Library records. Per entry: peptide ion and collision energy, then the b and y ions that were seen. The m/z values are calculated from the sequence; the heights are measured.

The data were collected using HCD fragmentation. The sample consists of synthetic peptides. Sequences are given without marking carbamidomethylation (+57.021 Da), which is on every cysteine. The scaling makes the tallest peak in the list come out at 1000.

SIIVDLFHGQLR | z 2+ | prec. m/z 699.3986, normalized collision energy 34
175.119 [150] y1
201.123 [1000] b2
288.203 [50] y2
314.207 [620] b3
379.209 [80] y6 2+
413.276 [90] b4
416.262 [60] y3
435.751 [100] y7 2+
473.283 [490] y4
493.264 [200] y8 2+
528.303 [110] b5
542.799 [270] y9 2+
599.341 [300] y10 2+
610.342 [650] y5
641.387 [30] b6
655.883 [20] y11 2+
757.410 [570] y6
870.494 [410] y7
925.514 [30] b8
985.521 [740] y8
1084.590 [580] y9
1197.674 [250] y10

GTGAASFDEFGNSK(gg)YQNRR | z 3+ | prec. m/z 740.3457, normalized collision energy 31
159.076 [110] b2
175.119 [30] y1
216.098 [40] b3
287.135 [110] b4
358.172 [30] b5
533.281 [10] y7 2+
590.302 [10] y8 2+
592.273 [10] b7
618.813 [90] y9 2+
692.347 [200] y10 2+
756.869 [370] y11 2+
814.382 [470] y12 2+
887.916 [530] y13 2+
931.432 [1000] y14 2+
966.951 [770] y15 2+
1002.470 [110] y16 2+
1022.959 [40] b18 2+
1030.980 [390] y17 2+

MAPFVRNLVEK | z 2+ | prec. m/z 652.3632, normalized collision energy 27
147.113 [80] y1
203.085 [70] b2
276.155 [110] y2
375.224 [20] y3
465.255 [10] b8 2+
551.324 [1000] y9 2+
586.843 [110] y10 2+
758.452 [20] y6
816.419 [10] b7
857.520 [20] y7
929.503 [40] b8
1004.589 [20] y8
1028.571 [150] b9
1101.641 [140] y9
1157.614 [120] b10
1172.679 [10] y10

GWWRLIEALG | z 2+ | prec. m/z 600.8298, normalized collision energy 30
189.123 [470] y2
244.108 [180] b2
260.160 [60] y3
350.190 [20] b5 2+
389.203 [30] y4
406.732 [40] b6 2+
471.253 [140] b7 2+
506.772 [120] b8 2+
586.288 [80] b4
699.373 [110] b5
771.472 [30] y7
812.457 [190] b6
941.499 [420] b7
957.552 [100] y8
1012.536 [1000] b8

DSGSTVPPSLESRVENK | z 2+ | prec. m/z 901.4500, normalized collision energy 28
261.156 [43] y2
347.120 [21] b4
448.167 [64] b5
547.236 [149] b6
628.336 [766] y11 2+
677.870 [43] y12 2+
732.400 [43] y6
843.936 [85] y16 2+
1158.611 [64] y10
1255.664 [1000] y11
1354.733 [21] y12

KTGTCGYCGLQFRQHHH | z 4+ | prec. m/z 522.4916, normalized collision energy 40
156.077 [1000] y1
230.150 [20] b2
287.171 [10] b3
293.136 [100] y2
388.219 [40] b4
430.195 [20] y3
431.215 [20] y6 2+
495.244 [20] y7 2+
548.250 [20] b5
551.786 [20] y8 2+
580.297 [100] y9 2+
605.271 [190] b6
660.312 [90] y10 2+
714.354 [20] y5
768.334 [40] b7
770.355 [10] y12 2+
861.423 [20] y6
989.481 [20] y7

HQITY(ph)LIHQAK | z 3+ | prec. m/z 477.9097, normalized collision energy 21
147.113 [180] y1
218.150 [60] y2
242.137 [350] y4 2+
266.125 [310] b2
298.679 [150] y5 2+
346.208 [200] y3
355.221 [120] y6 2+
362.147 [40] b5 2+
379.209 [70] b3
418.689 [70] b6 2+
476.736 [110] y7 2+
483.267 [740] y4
527.260 [210] y8 2+
543.760 [270] b8 2+
583.802 [1000] y9 2+
596.352 [320] y5
607.790 [340] b9 2+
643.308 [700] b10 2+
647.831 [820] y10 2+
723.286 [410] b5
836.370 [460] b6
949.454 [210] b7
952.465 [50] y7

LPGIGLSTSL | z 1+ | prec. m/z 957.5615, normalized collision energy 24
211.144 [60] b2
219.134 [20] y2
268.166 [110] b3
320.182 [40] y3
381.250 [200] b4
407.214 [70] y4
438.271 [430] b5
520.298 [70] y5
551.355 [1000] b6
577.319 [400] y6
638.387 [570] b7
690.403 [180] y7
739.435 [600] b8
747.425 [700] y8
826.467 [670] b9
844.477 [990] y9

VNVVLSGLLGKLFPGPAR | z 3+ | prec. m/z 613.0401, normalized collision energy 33
175.119 [40] y1
214.119 [1000] b2
249.145 [70] y5 2+
313.187 [430] b3
400.230 [50] y4
412.255 [50] b4
471.780 [50] y9 2+
497.283 [600] y5
525.340 [10] b5
528.322 [60] y10 2+
584.864 [30] y11 2+
613.374 [190] y12 2+
644.352 [240] y6
656.890 [390] y13 2+
713.432 [620] y14 2+
757.436 [220] y7
762.967 [550] y15 2+
812.501 [290] y16 2+
869.522 [110] y17 2+
885.531 [70] y8
942.552 [300] y9
1055.636 [120] y10
1168.720 [10] y11
1193.762 [20] b12
1225.742 [30] y12
1312.774 [60] y13
1425.858 [20] y14

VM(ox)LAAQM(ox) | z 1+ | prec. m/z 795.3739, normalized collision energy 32
166.053 [360] y1
247.111 [1000] b2
294.112 [510] y2
360.195 [930] b3
365.149 [380] y3
431.232 [430] b4
436.186 [200] y4
502.269 [220] b5
549.270 [210] y5
630.328 [90] b6

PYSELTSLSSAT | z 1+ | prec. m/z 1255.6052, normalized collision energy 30
261.123 [390] b2
348.155 [460] b3
365.167 [70] y4
477.198 [1000] b4
590.282 [590] b5
691.330 [340] b6
778.362 [280] b7
891.446 [100] b8
978.478 [110] b9
1065.510 [60] b10
1136.547 [60] b11

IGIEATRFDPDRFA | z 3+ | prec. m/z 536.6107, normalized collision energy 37
171.113 [160] b2
237.123 [50] y2
284.197 [10] b3
303.156 [10] y5 2+
393.224 [230] y3
512.254 [10] y8 2+
562.778 [60] y9 2+
598.296 [260] y10 2+
605.304 [1000] y5
662.818 [350] y11 2+
719.360 [150] y12 2+
720.331 [220] y6
747.870 [910] y13 2+
867.400 [40] y7

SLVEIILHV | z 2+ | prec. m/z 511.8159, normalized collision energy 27
201.123 [870] b2
255.145 [260] y2
300.192 [200] b3
368.229 [140] y3
411.758 [260] y7 2+
429.234 [80] b4
481.313 [160] y4
594.397 [410] y5
723.440 [810] y6
822.508 [1000] y7